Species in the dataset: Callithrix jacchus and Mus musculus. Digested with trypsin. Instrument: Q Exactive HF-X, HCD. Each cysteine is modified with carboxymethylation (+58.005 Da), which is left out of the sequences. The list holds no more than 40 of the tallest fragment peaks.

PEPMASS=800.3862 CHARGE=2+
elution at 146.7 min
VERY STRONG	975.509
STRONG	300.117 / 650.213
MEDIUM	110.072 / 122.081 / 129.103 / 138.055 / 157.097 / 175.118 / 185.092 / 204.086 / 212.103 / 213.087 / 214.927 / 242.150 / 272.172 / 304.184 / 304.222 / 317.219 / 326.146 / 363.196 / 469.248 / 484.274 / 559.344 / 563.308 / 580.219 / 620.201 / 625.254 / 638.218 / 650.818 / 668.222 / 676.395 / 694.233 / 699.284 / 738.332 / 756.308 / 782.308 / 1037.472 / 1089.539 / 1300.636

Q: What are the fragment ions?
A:
| m/z | ion |
|---|---|
| 175.118 | y1+ +R |
| 363.196 | y3+ +TS |
| 563.308 | y5+ +TV |
| 676.395 | y6+ +L |
| 975.509 | y9+ +PSD |
| 1089.539 | y10+ +N |
| 1300.636 | y12+ +PN |
| 650.818 | y12++ |
| 185.092 | b2+ +SP |
| 300.117 | b3+ +D |
| 625.254 | b6+ +PNN |
| 1037.472 | b10+ |
| 157.097 | a2+ |
| 326.146 | int. PNN |

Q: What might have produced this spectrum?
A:
- SPDPNNPSDLTVTSR [confident]